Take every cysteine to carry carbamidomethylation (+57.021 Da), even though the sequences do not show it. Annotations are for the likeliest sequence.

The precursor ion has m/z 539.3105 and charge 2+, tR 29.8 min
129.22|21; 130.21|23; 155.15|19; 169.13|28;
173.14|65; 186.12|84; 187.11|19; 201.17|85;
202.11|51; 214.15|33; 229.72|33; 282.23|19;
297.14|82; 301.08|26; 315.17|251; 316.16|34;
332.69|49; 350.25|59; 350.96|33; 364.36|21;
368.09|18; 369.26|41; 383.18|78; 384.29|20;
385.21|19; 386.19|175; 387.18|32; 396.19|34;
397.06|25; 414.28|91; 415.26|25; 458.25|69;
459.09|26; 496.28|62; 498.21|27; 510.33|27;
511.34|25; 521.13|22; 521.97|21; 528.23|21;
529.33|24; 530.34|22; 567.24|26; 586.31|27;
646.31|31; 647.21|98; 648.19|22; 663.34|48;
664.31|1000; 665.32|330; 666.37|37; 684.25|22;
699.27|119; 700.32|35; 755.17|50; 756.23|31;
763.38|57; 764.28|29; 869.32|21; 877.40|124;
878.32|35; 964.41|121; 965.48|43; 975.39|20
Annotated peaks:
| m/z | ion |
|---|---|
| 155.15 | y1 |
| 173.14 | a2 |
| 201.17 | b2 |
| 297.14 | b3-H2O |
| 315.17 | b3 |
| 383.18 | y3 |
| 384.29 | y3 13C |
| 386.19 | a4 |
| 396.19 | b4-H2O |
| 414.28 | b4 |
| 415.26 | b4 13C |
| 496.28 | y4 |
| 567.24 | y5 |
| 647.21 | y6-NH3 |
| 648.19 | y6-NH3 13C |
| 664.31 | y6 |
| 665.32 | y6 13C |
| 763.38 | y7 |
| 764.28 | y7 13C |
| 877.40 | y8 |
| 878.32 | y8 13C |
| 964.41 | y9 |
| 965.48 | y9 13C |
Suggested sequence: ISNVPAINNK(+8.01) [very strong]
Modified residues: a heavy SILAC label on K10
Formula: C40[13C]6H80N12[15N]2O15
Monoisotopic mass: 1076.6070 Da
Mass error: -0.5 ppm
Intensity explained: 67%
Cleavages seen: 8 of 9
From protein: Proline and arginine rich end leucine rich repeat protein (PRELP, A0A8D0N186)

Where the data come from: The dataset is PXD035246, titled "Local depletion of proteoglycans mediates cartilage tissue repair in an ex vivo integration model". Species: Sus scrofa domesticus. The sample: material: articular cartilage explant; medium: SILAC DMEM with 10% dialyzed FBS, heavy arginine and lysine. The enzyme used for digestion was trypsin. The fragmentation method was HCD, and the measurements were made on Orbitrap Fusion Lumos. Expect fragment mass errors of up to 0.5 m/z.